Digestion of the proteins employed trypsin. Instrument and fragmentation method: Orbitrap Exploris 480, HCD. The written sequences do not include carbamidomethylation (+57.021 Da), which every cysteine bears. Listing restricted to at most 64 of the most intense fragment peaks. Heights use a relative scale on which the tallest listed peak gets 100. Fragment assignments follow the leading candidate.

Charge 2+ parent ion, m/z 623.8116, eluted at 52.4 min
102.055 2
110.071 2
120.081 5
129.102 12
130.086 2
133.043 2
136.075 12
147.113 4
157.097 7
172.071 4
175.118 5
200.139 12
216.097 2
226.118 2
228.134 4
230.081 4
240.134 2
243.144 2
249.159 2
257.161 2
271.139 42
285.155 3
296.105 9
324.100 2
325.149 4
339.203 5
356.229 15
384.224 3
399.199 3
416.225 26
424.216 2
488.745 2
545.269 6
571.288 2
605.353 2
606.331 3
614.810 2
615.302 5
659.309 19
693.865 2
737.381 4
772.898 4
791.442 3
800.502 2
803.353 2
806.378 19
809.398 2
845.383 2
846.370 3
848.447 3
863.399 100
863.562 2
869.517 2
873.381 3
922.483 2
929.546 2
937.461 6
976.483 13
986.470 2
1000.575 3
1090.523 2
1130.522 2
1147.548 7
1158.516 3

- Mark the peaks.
  102.055 (imm E), 120.081 (imm F), 129.102 (a2), 157.097 (b2), 172.071 (int GN), 175.118 (y1), 200.139 (int NI-CO), 228.134 (int NI), 243.144 (a3), 271.139 (b3), 285.155 (int GNI), 356.229 (a4), 384.224 (b4), 399.199 (y4-NH3), 416.225 (y4), 424.216 (b5-NH3), 488.745 (y9^2), 545.269 (y5), 571.288 (b6-NH3), 614.810 (parent-H2O^2), 615.302 (parent-NH3^2), 659.309 (y6), 806.378 (y7), 845.383 (y8-H2O), 846.370 (y8-NH3), 863.399 (y8), 976.483 (y9), 1090.523 (y10), 1130.522 (y11-NH3), 1147.548 (y11)

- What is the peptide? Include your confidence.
  VGNIGFNEPGSR (confidence 99%)

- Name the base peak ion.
  The peak at m/z 863.399 belongs to y8, i.e. the last 8 residues (GFNEPGSR), charge 1+.

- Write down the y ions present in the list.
  y1, y4, y5, y6, y7, y8, y9, y10 and y11.

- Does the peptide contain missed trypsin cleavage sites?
  Missed cleavages: none.

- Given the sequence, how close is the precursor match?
  The calculated m/z comes out at 623.8124, for an error of -1.2 ppm.